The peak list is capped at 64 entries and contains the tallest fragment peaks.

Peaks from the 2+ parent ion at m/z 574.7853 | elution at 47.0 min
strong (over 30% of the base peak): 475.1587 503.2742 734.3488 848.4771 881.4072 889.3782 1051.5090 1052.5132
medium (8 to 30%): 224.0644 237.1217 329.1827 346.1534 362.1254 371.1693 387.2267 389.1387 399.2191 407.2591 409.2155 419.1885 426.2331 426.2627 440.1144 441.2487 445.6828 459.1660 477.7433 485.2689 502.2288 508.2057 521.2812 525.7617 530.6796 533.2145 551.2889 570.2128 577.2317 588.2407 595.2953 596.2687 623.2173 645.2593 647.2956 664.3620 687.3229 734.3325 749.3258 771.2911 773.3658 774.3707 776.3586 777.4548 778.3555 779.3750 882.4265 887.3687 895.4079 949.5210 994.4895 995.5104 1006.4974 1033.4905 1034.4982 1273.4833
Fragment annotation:
503.2742 → y5
734.3488 → y7 +C(+57.02)A
881.4072 → y8 +F
994.4895 → y9 +I
1051.5090 → y10 +G
889.3782 → b9
485.2689 → y5-18
1033.4905 → y10-18
1034.4982 → y10-17
Rank 1: PGIFC(+57.02)AGADLK (99%)
Modifications: carbamidomethylation on C5
Calculated monoisotopic mass: 1147.5696 Da
Error: -11.8 ppm
Share of listed intensity explained: 26%
Bond coverage: 6 of 10
Peptide ends: one end was not made by the enzyme
Order not shown by the fragments: C5-A6, G7-D9, L10-K11

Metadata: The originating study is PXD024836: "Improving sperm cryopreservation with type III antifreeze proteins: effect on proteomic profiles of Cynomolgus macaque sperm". The digest was prepared with trypsin. Instrument | timsTOF Pro.